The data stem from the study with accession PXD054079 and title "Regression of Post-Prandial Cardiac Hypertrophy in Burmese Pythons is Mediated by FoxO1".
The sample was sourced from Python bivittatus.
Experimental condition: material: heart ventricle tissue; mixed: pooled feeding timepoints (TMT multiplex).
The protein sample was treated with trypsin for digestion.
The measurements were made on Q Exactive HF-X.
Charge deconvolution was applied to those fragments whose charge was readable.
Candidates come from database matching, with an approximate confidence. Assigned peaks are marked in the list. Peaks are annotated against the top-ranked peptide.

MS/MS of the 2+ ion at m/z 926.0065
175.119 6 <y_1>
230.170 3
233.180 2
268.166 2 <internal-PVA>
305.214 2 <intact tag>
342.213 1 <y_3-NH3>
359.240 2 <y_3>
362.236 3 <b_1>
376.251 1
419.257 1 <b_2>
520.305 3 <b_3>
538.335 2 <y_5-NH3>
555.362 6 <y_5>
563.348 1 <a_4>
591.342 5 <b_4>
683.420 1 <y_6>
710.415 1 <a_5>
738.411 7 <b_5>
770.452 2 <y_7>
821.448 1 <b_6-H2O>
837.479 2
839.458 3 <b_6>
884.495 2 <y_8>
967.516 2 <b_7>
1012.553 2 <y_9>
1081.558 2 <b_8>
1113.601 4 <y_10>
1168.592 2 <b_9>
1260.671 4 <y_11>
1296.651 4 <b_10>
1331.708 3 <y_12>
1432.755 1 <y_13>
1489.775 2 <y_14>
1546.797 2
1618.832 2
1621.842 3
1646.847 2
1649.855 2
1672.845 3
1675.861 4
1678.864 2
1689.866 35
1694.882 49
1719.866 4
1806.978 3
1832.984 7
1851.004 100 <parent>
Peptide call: (+304.21)-GGTAFTQNSQPVALR
Chance of being right: 99%
Modifications: a TMTpro tag on the N-terminus; Elemental formula: C74[13C]7H132N22[15N]2O25; Monoisotopic mass: 1849.9971 Da; Error: +0.7 ppm; Matched intensity: 58%; Bond coverage: 12 of 14; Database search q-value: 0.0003; Source protein: Kinesin-like protein (KIF5B, A0A9F2R9D9); Residues: 942-956; Measured neutral mass: 1849.998 Da; Stretches of unproven order: P11-V12, A13-L14